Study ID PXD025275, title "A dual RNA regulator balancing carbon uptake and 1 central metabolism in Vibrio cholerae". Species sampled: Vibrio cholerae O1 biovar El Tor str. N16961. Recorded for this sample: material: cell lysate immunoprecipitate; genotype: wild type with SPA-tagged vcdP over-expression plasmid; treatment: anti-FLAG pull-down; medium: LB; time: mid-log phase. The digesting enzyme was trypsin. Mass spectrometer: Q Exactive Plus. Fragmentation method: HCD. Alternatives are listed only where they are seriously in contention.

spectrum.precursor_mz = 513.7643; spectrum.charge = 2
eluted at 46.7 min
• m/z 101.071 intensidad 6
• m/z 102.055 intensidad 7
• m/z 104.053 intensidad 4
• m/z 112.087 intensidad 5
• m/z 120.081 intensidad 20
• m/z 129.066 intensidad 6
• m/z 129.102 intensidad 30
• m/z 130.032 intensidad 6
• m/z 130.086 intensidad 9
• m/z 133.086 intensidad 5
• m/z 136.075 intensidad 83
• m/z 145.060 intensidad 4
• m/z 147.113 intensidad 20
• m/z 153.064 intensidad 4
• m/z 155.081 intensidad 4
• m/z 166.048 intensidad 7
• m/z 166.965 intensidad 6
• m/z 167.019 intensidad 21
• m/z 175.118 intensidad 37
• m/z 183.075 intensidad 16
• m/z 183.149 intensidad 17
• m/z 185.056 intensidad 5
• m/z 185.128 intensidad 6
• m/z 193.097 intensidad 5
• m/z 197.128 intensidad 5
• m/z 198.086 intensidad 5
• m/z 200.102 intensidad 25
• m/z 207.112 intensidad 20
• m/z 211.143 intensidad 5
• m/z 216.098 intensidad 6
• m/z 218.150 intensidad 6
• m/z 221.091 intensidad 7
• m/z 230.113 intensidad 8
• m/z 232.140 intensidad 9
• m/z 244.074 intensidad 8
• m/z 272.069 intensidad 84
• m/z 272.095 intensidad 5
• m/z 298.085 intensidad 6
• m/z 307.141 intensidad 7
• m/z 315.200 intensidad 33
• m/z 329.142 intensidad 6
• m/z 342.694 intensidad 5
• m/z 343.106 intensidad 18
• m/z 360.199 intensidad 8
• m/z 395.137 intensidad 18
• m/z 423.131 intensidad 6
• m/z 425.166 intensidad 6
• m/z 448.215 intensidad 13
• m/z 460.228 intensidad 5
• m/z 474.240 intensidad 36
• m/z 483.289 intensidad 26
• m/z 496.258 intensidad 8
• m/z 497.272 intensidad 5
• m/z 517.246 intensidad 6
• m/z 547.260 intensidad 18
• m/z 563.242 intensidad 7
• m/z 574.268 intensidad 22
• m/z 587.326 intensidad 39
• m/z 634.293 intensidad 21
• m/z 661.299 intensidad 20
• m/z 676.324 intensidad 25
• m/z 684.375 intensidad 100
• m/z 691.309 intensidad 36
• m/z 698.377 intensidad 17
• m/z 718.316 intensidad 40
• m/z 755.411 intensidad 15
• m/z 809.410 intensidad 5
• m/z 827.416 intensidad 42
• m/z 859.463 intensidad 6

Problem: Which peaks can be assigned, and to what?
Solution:
m/z 101.071: Imm-Q
m/z 102.055: Imm-E
m/z 129.102: y1-H2O+
m/z 130.086: y1-NH3+
m/z 147.113: y1+
m/z 183.075: b2-NH3+
m/z 200.102: b2+
m/z 218.150: y2+
m/z 315.200: y3+
m/z 329.142: b3+
m/z 483.289: y5+
m/z 698.377: y7+
m/z 809.410: y8-H2O+
m/z 827.416: y8+

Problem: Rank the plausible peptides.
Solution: AQESQPAPAK
Certainty: almost certain, 99%